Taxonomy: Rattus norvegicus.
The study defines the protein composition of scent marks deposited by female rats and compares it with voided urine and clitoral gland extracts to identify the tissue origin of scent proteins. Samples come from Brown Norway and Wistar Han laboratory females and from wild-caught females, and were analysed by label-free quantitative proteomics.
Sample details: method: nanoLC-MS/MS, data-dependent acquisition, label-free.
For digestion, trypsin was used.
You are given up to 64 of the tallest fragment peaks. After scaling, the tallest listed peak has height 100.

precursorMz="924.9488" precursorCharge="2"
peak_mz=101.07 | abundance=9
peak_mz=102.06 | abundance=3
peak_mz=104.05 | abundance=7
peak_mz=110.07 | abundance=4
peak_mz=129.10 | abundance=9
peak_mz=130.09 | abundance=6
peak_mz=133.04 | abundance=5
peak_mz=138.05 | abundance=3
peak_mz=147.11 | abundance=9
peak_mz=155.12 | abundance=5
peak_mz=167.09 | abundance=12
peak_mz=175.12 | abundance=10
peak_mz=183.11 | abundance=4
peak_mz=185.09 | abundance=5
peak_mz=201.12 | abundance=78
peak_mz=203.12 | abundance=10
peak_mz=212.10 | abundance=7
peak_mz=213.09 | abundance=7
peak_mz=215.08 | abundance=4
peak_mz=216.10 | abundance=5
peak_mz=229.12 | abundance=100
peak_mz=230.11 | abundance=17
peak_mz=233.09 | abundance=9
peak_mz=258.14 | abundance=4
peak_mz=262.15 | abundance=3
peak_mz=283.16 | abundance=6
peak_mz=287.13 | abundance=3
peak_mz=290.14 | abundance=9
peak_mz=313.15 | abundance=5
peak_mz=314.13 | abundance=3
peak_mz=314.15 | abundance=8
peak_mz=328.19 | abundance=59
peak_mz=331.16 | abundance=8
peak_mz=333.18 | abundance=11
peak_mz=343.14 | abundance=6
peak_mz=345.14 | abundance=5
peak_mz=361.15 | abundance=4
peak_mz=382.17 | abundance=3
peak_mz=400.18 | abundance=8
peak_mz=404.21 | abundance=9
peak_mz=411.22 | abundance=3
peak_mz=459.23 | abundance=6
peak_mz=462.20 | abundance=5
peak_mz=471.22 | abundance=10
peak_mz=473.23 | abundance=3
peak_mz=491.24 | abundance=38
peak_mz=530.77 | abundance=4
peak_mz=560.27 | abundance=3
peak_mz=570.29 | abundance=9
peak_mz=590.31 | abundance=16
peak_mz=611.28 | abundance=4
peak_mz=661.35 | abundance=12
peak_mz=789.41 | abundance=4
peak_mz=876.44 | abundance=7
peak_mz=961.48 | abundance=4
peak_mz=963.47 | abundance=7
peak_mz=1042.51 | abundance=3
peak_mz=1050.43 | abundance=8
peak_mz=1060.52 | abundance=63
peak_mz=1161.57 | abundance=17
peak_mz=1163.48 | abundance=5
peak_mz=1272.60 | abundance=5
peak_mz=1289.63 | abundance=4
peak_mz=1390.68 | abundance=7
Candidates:
- DIVMTQTPSSQAVSAGEK, 99%
Mods: none; Theoretical neutral mass: 1847.8935 Da; Mass error: -5.6 ppm; Backbone bonds with an ion: 15 of 17; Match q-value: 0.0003; Neutral mass: 1847.883 Da
Annotation: 229.12 is b2, 201.12 is a2, 1060.52 is y11, 328.19 is b3, 491.24 is y5, 1161.57 is y12, 230.11 is TQ internal, 590.31 is y6, 661.35 is y7, 333.18 is y3, 471.22 is PSSQA internal, 570.29 is PSSQAV internal, 147.11 is y1, 404.21 is y4, 129.10 is y1-H2O, 101.07 is immonium Q, 233.09 is MT internal, 400.18 is PSSQ internal, 331.16 is TQT internal, 1390.68 is y14, 212.10 is TQ-H2O internal, 104.05 is immonium M, 963.47 is y10, 876.44 is y9, 343.14 is MTQ-H2O internal, 459.23 is b4, 130.09 is y1-NH3, 1272.60 is y13-NH3, 185.09 is PS internal, 313.15 is TQT-H2O internal, 345.14 is SAGE internal, 462.20 is MTQT internal, 216.10 is SQ internal, 215.08 is MT-H2O internal, 530.77 is y11++, 361.15 is MTQ internal, 789.41 is y8, 1289.63 is y13, 258.14 is y2-H2O, 473.23 is y5-H2O, 560.27 is b5, 287.13 is SQA internal, 102.06 is immonium E, 1042.51 is y11-H2O